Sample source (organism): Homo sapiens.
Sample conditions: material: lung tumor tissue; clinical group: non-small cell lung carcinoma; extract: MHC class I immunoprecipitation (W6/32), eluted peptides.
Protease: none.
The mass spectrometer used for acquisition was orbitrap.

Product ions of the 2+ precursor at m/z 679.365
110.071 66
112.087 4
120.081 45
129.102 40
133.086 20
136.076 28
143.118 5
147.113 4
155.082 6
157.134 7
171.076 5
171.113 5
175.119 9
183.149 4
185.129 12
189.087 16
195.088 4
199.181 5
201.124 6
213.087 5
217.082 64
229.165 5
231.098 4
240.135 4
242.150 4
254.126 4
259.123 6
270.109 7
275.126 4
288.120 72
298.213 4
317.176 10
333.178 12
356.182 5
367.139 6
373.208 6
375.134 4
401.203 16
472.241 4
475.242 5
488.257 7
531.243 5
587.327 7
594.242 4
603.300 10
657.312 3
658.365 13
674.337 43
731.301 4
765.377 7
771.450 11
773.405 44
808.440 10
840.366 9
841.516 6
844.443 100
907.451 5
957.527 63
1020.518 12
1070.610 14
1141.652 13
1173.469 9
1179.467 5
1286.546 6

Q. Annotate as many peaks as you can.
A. 112.087 R-NH3 immonium, 143.118 internal AV-CO, 157.134 internal AL-CO, 171.113 internal AV, 185.129 internal AL, 189.087 a2, 217.082 b2, 242.150 internal AVA, 270.109 b3-H2O, 288.120 b3, 298.213 internal ALL, 373.208 a4, 401.203 b4, 475.242 y3, 603.300 y4, 657.312 y5-NH3, 674.337 y5, 773.405 y6, 844.443 y7, 957.527 y8, 1070.610 y9, 1141.652 y10

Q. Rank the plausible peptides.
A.
1) SEALLAVAQNRW (confidence 99%)

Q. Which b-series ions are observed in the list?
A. b2, b3 and b4.

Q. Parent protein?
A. WD repeat-containing protein 46 (WDR46, O15213), residues 247 to 258.